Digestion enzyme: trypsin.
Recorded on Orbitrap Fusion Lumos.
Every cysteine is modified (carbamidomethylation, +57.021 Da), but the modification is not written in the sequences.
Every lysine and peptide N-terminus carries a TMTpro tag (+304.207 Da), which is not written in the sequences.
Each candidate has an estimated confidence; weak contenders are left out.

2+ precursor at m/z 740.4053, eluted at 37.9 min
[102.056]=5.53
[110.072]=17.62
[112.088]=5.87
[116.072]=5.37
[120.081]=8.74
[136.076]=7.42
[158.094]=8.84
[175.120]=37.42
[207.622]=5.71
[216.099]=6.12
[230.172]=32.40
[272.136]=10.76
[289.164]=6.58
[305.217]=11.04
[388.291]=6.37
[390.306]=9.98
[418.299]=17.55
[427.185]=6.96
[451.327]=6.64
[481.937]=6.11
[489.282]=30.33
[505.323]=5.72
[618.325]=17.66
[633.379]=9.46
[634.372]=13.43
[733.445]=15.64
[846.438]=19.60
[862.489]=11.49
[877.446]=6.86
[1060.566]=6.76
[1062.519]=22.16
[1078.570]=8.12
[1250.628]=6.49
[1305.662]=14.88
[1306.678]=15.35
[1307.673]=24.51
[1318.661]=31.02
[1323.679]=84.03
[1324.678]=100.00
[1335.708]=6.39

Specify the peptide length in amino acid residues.
Its length is 10 residues.

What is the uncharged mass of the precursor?
From (m/z − 1.00728) × 2 we get 1478.796 Da.

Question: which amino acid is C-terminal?
R = arginine.

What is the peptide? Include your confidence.
1) LSEVEESINR	0.99

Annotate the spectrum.
175.12,y1+
489.28,y4+
1062.52,y9+
846.44,y7+
618.33,y5+
418.30,b1+
733.45,b4+
634.37,b3+
862.49,b5+
305.22,whole tag
272.14,y2-NH3+
390.31,a1+
158.09,y1-NH3+
1078.57,b7+
1060.57,b7-H2O+
289.16,y2+
112.09,immonium R-NH3
102.06,immonium E

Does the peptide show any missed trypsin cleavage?
No site was missed.

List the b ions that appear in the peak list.
b1, b3, b4, b5 and b7.